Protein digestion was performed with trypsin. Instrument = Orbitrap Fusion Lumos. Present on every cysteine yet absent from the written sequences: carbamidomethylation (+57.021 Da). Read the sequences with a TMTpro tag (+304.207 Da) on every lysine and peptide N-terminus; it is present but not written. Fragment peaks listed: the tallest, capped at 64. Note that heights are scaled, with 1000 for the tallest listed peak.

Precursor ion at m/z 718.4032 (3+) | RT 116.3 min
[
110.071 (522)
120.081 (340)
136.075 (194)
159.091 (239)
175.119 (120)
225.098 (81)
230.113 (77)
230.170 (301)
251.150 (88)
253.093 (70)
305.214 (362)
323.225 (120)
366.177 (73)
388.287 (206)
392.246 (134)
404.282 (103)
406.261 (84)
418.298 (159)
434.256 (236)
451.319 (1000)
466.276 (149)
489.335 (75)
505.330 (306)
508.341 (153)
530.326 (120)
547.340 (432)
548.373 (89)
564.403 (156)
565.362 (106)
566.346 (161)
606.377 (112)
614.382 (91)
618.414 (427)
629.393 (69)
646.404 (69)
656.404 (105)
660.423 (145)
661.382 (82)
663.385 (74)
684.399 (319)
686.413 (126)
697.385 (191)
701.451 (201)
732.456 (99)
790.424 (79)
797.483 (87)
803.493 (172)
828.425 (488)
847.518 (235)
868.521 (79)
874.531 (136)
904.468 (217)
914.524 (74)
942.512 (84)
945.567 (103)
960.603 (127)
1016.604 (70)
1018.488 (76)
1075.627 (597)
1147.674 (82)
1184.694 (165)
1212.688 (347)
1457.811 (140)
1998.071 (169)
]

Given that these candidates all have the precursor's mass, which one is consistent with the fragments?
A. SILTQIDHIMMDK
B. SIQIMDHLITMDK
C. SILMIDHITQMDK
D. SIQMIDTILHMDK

Best fit: A
Matched ions (b and y): 12 for A, 5 for B, 6 for C and 5 for D.

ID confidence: 0.99
Fragment assignments:
Imm-H: 110.071
int DH-CO: 225.098
int TQ: 230.113
int HI: 251.150
int DH: 253.093
cleaved tag: 305.214
int IDH: 366.177
b1+: 392.246
y1+: 451.319
b2+: 505.330
y2+: 566.346
b3+: 618.414
b9++: 663.385
y3+: 697.385
b4-H2O+: 701.451
y4+: 828.425
b5+: 847.518
b6+: 960.603
b7+: 1075.627
a8+: 1184.694
b8+: 1212.688